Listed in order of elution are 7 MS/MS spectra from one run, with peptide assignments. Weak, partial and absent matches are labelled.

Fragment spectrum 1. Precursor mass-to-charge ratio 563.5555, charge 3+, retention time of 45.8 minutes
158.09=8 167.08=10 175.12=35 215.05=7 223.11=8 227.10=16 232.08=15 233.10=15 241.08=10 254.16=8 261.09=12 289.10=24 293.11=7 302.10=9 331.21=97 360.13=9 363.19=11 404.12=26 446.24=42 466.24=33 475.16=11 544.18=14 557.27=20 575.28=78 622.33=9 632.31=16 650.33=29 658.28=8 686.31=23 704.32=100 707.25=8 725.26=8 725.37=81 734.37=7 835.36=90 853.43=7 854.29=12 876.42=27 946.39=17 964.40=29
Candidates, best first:
- AC(cam)GADSYEMEEDGVR - 0.99
Species: Homo sapiens | Stretches of unproven order: A1-C2, S6-Y7, G13-V14
Annotated peaks:
158.09=8(y1-NH3) 167.08=10(unassigned) 175.12=35(y1) 215.05=7(unassigned) 223.11=8(unassigned) 227.10=16(unassigned) 232.08=15(b2) 233.10=15(int EM-CO) 241.08=10(unassigned) 254.16=8(unassigned) 261.09=12(int EM) 289.10=24(b3) 293.11=7(int YE) 302.10=9(int EDG) 331.21=97(y3) 360.13=9(b4) 363.19=11(unassigned) 404.12=26(int C(cam)GAD) 446.24=42(y4) 466.24=33(unassigned) 475.16=11(b5) 544.18=14(b6-H2O) 557.27=20(y5-H2O) 575.28=78(y5) 622.33=9(unassigned) 632.31=16(unassigned) 650.33=29(unassigned) 658.28=8(unassigned) 686.31=23(y6-H2O) 704.32=100(y6) 707.25=8(b7-H2O) 725.26=8(b7) 725.37=81(unassigned) 734.37=7(unassigned) 835.36=90(y7) 853.43=7(unassigned) 854.29=12(b8) 876.42=27(unassigned) 946.39=17(y8-H2O) 964.40=29(y8)

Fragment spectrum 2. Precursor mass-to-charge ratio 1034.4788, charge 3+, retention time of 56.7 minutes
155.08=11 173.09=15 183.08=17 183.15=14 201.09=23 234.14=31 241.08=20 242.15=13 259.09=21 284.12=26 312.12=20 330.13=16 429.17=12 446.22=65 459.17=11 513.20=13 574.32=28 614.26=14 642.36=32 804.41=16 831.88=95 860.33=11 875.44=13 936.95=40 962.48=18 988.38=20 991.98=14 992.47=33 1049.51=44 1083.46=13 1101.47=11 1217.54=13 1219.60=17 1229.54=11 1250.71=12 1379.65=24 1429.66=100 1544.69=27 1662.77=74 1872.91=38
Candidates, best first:
- EAEETN(deam)GGAQIQPLPADC(cam)GISSATEKPDSK - 0.95
Species: Homo sapiens | Stretches of unproven order: E1-A2, T5-A9, P13-L14, P15-D17, C18-I20, T24-E25, P27-D28, S29-K30
Annotated peaks:
155.08=11(unassigned) 173.09=15(a2) 183.08=17(b2-H2O) 183.15=14(unassigned) 201.09=23(b2) 234.14=31(y2) 241.08=20(int EE-H2O) 242.15=13(int QI) 259.09=21(int EE) 284.12=26(int PAD) 312.12=20(b3-H2O) 330.13=16(b3) 429.17=12(unassigned) 446.22=65(y4) 459.17=11(b4) 513.20=13(unassigned) 574.32=28(y5) 614.26=14(int PADC(cam)GI) 642.36=32(unassigned) 804.41=16(y7) 831.88=95(y16++) 860.33=11(b9) 875.44=13(y8) 936.95=40(y18++) 962.48=18(y9) 988.38=20(b10) 991.98=14(y19-H2O++) 992.47=33(y19-NH3++) 1049.51=44(y10) 1083.46=13(b11-H2O) 1101.47=11(b11) 1217.54=13(unassigned) 1219.60=17(unassigned) 1229.54=11(b12) 1250.71=12(unassigned) 1379.65=24(y13) 1429.66=100(unassigned) 1544.69=27(unassigned) 1662.77=74(y16) 1872.91=38(y18)

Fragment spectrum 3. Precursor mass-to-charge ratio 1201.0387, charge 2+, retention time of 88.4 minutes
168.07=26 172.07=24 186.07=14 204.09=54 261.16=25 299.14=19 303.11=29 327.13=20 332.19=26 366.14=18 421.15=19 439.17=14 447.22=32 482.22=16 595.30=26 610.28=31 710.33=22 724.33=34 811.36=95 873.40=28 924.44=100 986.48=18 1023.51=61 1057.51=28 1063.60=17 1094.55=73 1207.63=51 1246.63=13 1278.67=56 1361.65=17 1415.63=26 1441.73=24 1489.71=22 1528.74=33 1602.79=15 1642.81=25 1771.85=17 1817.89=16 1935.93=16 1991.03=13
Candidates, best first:
- GNMYYENSYALAVLSNYDANK picked at isotope +1 - 0.85
Species: Homo sapiens | Stretches of unproven order: G1-N2, N7-S8, N20-K21
Annotated peaks:
168.07=26(unassigned) 172.07=24(b2) 186.07=14(unassigned) 204.09=54(unassigned) 261.16=25(y2) 299.14=19(int YY-CO) 303.11=29(b3) 327.13=20(int YY) 332.19=26(y3) 366.14=18(unassigned) 421.15=19(unassigned) 439.17=14(unassigned) 447.22=32(y4) 482.22=16(unassigned) 595.30=26(unassigned) 610.28=31(y5) 710.33=22(unassigned) 724.33=34(y6) 811.36=95(y7) 873.40=28(unassigned) 924.44=100(y8) 986.48=18(unassigned) 1023.51=61(y9) 1057.51=28(unassigned) 1063.60=17(unassigned) 1094.55=73(y10) 1207.63=51(y11) 1246.63=13(unassigned) 1278.67=56(y12) 1361.65=17(unassigned) 1415.63=26(unassigned) 1441.73=24(y13) 1489.71=22(unassigned) 1528.74=33(unassigned) 1602.79=15(unassigned) 1642.81=25(y15) 1771.85=17(y16) 1817.89=16(unassigned) 1935.93=16(unassigned) 1991.03=13(unassigned)
Further peaks fit a co-eluting peptide: NATLSVHQLVENTDETYC(cam)IDNEALYDIC(cam)FR, 3+, precursor 1201.88. Ions: y3 482.22, y4 595.30, y5 710.33, y6 873.40, y7 986.48, y8 1057.51, y11 1415.63

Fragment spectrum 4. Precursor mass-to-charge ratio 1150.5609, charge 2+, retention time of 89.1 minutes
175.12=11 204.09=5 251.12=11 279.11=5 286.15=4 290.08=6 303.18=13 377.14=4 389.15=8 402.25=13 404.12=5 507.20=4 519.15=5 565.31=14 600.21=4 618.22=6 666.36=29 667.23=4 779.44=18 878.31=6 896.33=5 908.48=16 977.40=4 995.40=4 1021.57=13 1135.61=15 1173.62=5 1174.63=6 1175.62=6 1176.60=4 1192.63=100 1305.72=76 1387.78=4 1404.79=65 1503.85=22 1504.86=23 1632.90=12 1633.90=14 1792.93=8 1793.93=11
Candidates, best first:
- MFNNC(cam)EVVLGNLEITYVQR picked at isotope +1 - 0.55
- MFN(deam)NC(cam)EVVLGNLEITYVQR - 0.20
- MFNN(deam)C(cam)EVVLGNLEITYVQR - 0.15
Species: Homo sapiens
Annotated peaks (best match):
175.12=11(y1) 204.09=5(unassigned) 251.12=11(a2) 279.11=5(b2) 286.15=4(y2-NH3) 290.08=6(int C(cam)E) 303.18=13(y2) 377.14=4(unassigned) 389.15=8(int C(cam)EV) 402.25=13(y3) 404.12=5(unassigned) 507.20=4(b4) 519.15=5(unassigned) 565.31=14(y4) 600.21=4(unassigned) 618.22=6(unassigned) 666.36=29(y5) 667.23=4(b5) 779.44=18(y6) 878.31=6(b7-NH3) 896.33=5(unassigned) 908.48=16(y7) 977.40=4(unassigned) 995.40=4(unassigned) 1021.57=13(y8) 1135.61=15(y9) 1173.62=5(unassigned) 1174.63=6(unassigned) 1175.62=6(unassigned) 1176.60=4(unassigned) 1192.63=100(y10) 1305.72=76(y11) 1387.78=4(unassigned) 1404.79=65(y12) 1503.85=22(y13) 1504.86=23(y13 isotope) 1632.90=12(y14) 1633.90=14(y14 isotope) 1792.93=8(y15) 1793.93=11(y15 isotope)

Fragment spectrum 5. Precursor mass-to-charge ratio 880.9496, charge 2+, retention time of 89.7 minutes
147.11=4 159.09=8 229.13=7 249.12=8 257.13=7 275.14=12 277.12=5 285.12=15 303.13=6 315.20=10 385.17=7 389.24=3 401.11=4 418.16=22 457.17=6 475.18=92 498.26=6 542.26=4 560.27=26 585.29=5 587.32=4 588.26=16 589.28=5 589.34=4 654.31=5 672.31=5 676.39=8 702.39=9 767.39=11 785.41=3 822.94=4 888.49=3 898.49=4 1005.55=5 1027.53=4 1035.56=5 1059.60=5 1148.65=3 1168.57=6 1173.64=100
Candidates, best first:
- (ac)-PYDGIPASEISSILEK - 0.99
Species: Homo sapiens | Stretches of unproven order: P1-Y2, P6-A7, S8-I10, S11-I13, L14-E15
Annotated peaks:
147.11=4(y1) 159.09=8(unassigned) 229.13=7(unassigned) 249.12=8(unassigned) 257.13=7(unassigned) 275.14=12(a2) 277.12=5(unassigned) 285.12=15(b2-H2O) 303.13=6(b2) 315.20=10(unassigned) 385.17=7(int PASE) 389.24=3(y3) 401.11=4(unassigned) 418.16=22(b3) 457.17=6(b4-H2O) 475.18=92(b4) 498.26=6(int PASEI) 542.26=4(unassigned) 560.27=26(a5) 585.29=5(int PASEIS) 587.32=4(y11++) 588.26=16(b5) 589.28=5(unassigned) 589.34=4(unassigned) 654.31=5(unassigned) 672.31=5(unassigned) 676.39=8(y6) 702.39=9(unassigned) 767.39=11(unassigned) 785.41=3(unassigned) 822.94=4(unassigned) 888.49=3(unassigned) 898.49=4(unassigned) 1005.55=5(y9) 1027.53=4(unassigned) 1035.56=5(unassigned) 1059.60=5(unassigned) 1148.65=3(unassigned) 1168.57=6(unassigned) 1173.64=100(y11)

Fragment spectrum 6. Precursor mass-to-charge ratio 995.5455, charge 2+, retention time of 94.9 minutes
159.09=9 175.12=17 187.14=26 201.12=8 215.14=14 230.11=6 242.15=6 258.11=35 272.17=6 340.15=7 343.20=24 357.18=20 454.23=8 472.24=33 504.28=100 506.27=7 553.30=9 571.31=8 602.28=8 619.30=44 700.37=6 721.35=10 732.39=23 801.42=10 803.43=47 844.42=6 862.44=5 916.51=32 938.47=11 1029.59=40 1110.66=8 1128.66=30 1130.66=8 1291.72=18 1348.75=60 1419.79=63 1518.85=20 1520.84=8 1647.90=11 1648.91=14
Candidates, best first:
- TIQEVAGYVLIALN(deam)TVER - 0.99
Species: Homo sapiens | Stretches of unproven order: T1-I2, T15-E17
Annotated peaks:
159.09=9(unassigned) 175.12=17(y1) 187.14=26(a2) 201.12=8(int TV) 215.14=14(b2) 230.11=6(int QE-CO) 242.15=6(int IQ) 258.11=35(int QE) 272.17=6(unassigned) 340.15=7(unassigned) 343.20=24(b3) 357.18=20(int QEV) 454.23=8(b4-H2O) 472.24=33(b4) 504.28=100(y4) 506.27=7(unassigned) 553.30=9(b5-H2O) 571.31=8(b5) 602.28=8(y5-NH3) 619.30=44(y5) 700.37=6(unassigned) 721.35=10(unassigned) 732.39=23(y6) 801.42=10(unassigned) 803.43=47(y7) 844.42=6(b8-H2O) 862.44=5(unassigned) 916.51=32(y8) 938.47=11(unassigned) 1029.59=40(y9) 1110.66=8(y10-H2O) 1128.66=30(y10) 1130.66=8(unassigned) 1291.72=18(y11) 1348.75=60(y12) 1419.79=63(y13) 1518.85=20(y14) 1520.84=8(unassigned) 1647.90=11(y15) 1648.91=14(y15 isotope)

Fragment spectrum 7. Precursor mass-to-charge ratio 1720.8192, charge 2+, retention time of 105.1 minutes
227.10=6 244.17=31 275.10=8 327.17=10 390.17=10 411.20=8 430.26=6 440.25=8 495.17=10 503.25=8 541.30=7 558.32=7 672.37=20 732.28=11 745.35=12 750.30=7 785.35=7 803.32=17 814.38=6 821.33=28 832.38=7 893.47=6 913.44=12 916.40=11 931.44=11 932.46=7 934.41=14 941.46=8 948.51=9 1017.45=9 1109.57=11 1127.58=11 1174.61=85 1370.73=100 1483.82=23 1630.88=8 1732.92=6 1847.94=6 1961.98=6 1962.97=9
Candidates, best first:
- (ac)-YSSDPTGALTEDSIDDTFLPVPEYINQSVPK - 0.90
Species: Homo sapiens | Stretches of unproven order: Y1-D4, P5-G7, T10-I14, D15-T17, P20-V21, P22-E23, Y24-I25, S28-V29, P30-K31
Annotated peaks:
227.10=6(int PE) 244.17=31(y2) 275.10=8(b2-H2O) 327.17=10(int PTGA) 390.17=10(int PEY) 411.20=8(unassigned) 430.26=6(y4) 440.25=8(int PTGAL) 495.17=10(b4) 503.25=8(int PEYI) 541.30=7(y5-NH3) 558.32=7(y5) 672.37=20(y6) 732.28=11(b7-H2O) 745.35=12(int PEYINQ) 750.30=7(b7) 785.35=7(unassigned) 803.32=17(b8-H2O) 814.38=6(unassigned) 821.33=28(b8) 832.38=7(unassigned) 893.47=6(unassigned) 913.44=12(unassigned) 916.40=11(b9-H2O) 931.44=11(unassigned) 932.46=7(unassigned) 934.41=14(b9) 941.46=8(unassigned) 948.51=9(y8) 1017.45=9(b10-H2O) 1109.57=11(unassigned) 1127.58=11(unassigned) 1174.61=85(y10) 1370.73=100(y12) 1483.82=23(y13) 1630.88=8(y14) 1732.92=6(unassigned) 1847.94=6(unassigned) 1961.98=6(y17) 1962.97=9(y17 isotope)

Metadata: organism=Homo sapiens. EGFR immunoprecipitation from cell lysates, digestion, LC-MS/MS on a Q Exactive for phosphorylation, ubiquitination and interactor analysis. Conditions of this sample: material: cells; genotype: wild type EGFR; extract: EGFR immunoprecipitate; method: AP-MS, Q Exactive. Protein digestion was performed with trypsin. Fragmentation: HCD.